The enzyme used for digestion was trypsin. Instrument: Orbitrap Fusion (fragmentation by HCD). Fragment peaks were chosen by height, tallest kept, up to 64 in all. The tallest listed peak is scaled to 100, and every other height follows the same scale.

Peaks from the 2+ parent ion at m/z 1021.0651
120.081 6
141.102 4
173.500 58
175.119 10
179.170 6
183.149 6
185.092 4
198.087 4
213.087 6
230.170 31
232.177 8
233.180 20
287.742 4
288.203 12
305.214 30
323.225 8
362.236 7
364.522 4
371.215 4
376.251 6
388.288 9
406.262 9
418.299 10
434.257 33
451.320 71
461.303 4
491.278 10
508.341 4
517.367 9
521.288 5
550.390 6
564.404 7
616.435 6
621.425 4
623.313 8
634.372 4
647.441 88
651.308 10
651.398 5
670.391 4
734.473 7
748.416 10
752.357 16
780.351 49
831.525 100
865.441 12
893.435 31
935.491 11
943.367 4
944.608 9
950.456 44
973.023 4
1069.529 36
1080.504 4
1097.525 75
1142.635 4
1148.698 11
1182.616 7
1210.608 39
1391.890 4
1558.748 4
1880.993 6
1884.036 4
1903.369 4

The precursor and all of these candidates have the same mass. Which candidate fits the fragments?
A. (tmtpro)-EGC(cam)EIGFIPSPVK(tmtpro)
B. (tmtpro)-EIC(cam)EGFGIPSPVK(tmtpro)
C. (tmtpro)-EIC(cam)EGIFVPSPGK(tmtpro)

Selected: A, (tmtpro)-EGC(cam)EIGFIPSPVK(tmtpro). Matched ions (b and y): 15 for A, 11 for B and 5 for C.

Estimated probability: 99%
Annotated peaks:
451.320 → y1
550.390 → y2
647.441 → y3
734.473 → y4
831.525 → y5
944.608 → y6
1148.698 → y8
434.257 → b1
491.278 → b2
651.308 → b3
780.351 → b4
893.435 → b5
950.456 → b6
1097.525 → b7
1210.608 → b8
406.262 → a1
623.313 → a3
752.357 → a4
865.441 → a5
1069.529 → a7
1182.616 → a8
185.092 → PS internal
120.081 → imm(F)
305.214 → whole tag